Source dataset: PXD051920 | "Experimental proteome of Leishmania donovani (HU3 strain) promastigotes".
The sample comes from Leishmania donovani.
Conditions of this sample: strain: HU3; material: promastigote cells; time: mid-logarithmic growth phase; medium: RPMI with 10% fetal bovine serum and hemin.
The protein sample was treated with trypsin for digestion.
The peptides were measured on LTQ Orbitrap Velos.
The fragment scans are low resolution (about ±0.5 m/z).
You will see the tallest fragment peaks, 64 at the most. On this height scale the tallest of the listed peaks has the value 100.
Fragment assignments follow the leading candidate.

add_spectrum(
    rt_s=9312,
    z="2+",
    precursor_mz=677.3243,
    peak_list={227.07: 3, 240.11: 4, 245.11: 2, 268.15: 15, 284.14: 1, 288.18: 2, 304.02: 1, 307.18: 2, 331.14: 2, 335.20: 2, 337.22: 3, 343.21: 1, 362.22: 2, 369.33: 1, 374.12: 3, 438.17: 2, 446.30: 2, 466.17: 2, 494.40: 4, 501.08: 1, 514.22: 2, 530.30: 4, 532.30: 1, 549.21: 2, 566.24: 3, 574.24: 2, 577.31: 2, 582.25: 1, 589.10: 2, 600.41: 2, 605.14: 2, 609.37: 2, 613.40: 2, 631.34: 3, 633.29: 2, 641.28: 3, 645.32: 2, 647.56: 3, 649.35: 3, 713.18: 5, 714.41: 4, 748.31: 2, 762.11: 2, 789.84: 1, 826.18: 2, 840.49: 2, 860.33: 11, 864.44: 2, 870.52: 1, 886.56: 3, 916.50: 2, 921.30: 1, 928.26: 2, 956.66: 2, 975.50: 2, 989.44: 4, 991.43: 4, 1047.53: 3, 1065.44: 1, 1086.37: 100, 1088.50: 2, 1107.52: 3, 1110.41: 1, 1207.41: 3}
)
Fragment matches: y2+ +C[Carbamidomethyl]K 307.18 | y4+ +QM 566.24 | y5+ +F 713.18 | y6+ +F 860.33 | y7+ +E 989.44 | y8+ +P 1086.37 | b3+ +PGI 268.15 | b5+ +PE 494.40 | b6+ +F 641.28 | b9+ +FQM 1047.53 | b10+ +C[Carbamidomethyl] 1207.41 | y4-NH3+ 549.21 | a3+ 240.11 | a4+ 337.22 | a6+ 613.40
Possible peptides:
  PGIPEFFQMC[Carbamidomethyl]K - near certain
Mods: carbamidomethylation on C10; Molecular formula: C62H92N14O16S2; Precursor error: +6.2 ppm; Explained intensity: 63%; Residues the ladder does not order: P1-I3, Q8-M9